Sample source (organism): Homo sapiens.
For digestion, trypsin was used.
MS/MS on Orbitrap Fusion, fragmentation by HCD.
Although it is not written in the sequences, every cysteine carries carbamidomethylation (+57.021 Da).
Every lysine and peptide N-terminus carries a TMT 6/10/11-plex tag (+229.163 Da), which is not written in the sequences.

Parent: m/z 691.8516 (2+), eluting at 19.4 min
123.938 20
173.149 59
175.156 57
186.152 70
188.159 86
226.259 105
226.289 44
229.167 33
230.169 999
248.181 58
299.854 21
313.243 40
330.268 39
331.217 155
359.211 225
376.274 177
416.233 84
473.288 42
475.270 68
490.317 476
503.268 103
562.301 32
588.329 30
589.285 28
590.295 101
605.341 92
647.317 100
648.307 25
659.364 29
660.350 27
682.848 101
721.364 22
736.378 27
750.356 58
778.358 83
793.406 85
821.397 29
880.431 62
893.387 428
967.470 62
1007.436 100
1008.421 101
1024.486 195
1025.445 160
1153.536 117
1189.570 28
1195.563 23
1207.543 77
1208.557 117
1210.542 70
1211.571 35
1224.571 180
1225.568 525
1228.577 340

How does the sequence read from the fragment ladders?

For precursor m/z 691.8516 and charge 2+: neutral mass 1381.689 Da.

The y series goes from the C-terminus, and its starting value is water plus a proton (19.018):
y1 376.274: +357.256 = K(+229.16)
y2 490.317: +114.043 = N
y3 605.341: +115.024 = D
y4 736.378: +131.037 = M
y5 793.406: +57.028 = G
y6 880.431: +87.025 = S
y7 967.470: +87.039 = S
y8 1024.486: +57.016 = G
MH+ exceeds the last y ion by 358.21, corresponding to E with the terminal +229.16

b series, read from the N-terminus, starting from a proton (1.007):
b1 359.211: +358.204 = E with the terminal +229.16
b2 416.233: +57.022 = G
b3 503.268: +87.035 = S
b4 590.295: +87.027 = S
b5 647.317: +57.022 = G
b6 778.358: +131.041 = M
b7 893.387: +115.029 = D
b8 1007.436: +114.049 = N
Spacing between the final b ion and MH+ minus water: 357.25 = K(+229.16)

Sequence matched: EGSSGMDNK (theoretical mass 1381.691 Da).

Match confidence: 0.99
Peak identities: 376.274 -> y1 | 490.317 -> y2 | 605.341 -> y3 | 736.378 -> y4 | 793.406 -> y5 | 880.431 -> y6 | 967.470 -> y7 | 1024.486 -> y8 | 359.211 -> b1 | 416.233 -> b2 | 503.268 -> b3 | 590.295 -> b4 | 647.317 -> b5 | 778.358 -> b6 | 893.387 -> b7 | 1007.436 -> b8 | 473.288 -> y2-NH3 | 331.217 -> a1 | 475.270 -> a3 | 562.301 -> a4 | 682.848 -> prec-H2O(2+) | 230.169 -> whole tag